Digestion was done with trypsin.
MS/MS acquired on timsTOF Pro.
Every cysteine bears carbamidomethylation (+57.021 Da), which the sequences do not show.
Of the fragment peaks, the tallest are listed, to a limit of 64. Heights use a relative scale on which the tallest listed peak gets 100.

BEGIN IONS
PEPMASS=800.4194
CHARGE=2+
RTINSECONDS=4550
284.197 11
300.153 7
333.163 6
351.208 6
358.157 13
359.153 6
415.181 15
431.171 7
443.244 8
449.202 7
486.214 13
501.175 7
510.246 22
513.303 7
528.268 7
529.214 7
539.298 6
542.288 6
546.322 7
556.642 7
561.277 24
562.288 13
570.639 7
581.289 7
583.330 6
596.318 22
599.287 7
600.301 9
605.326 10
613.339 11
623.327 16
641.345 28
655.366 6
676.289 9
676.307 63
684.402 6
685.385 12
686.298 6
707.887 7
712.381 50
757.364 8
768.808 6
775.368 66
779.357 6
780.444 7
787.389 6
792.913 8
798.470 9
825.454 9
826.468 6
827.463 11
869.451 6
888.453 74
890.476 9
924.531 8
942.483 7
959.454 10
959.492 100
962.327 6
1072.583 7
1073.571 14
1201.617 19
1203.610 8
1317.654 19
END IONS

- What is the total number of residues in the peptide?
  15 residues.

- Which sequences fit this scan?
  1. GLIDELALVDLDEGK [99%]

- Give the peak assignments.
  - y9, 959.492
- y8, 888.453
- y7, 775.368
- y6, 676.307
- b7, 712.381
- b6, 641.345
- y5, 561.277
- b5-H2O, 510.246
- y11, 1201.617
- b6-H2O, 623.327
- internal-LDEG, 415.181
- internal-IDE, 358.157
- b3, 284.197
- b8, 825.454
- b9, 924.531
- y7-H2O, 757.364
- b5, 528.268
- y4-NH3, 431.171
- y9-NH3, 942.483
- y10, 1072.583

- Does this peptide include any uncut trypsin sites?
  Missed cleavages: none.

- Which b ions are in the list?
  b3, b5, b6, b7, b8 and b9.

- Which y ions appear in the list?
  y5, y6, y7, y8, y9, y10 and y11.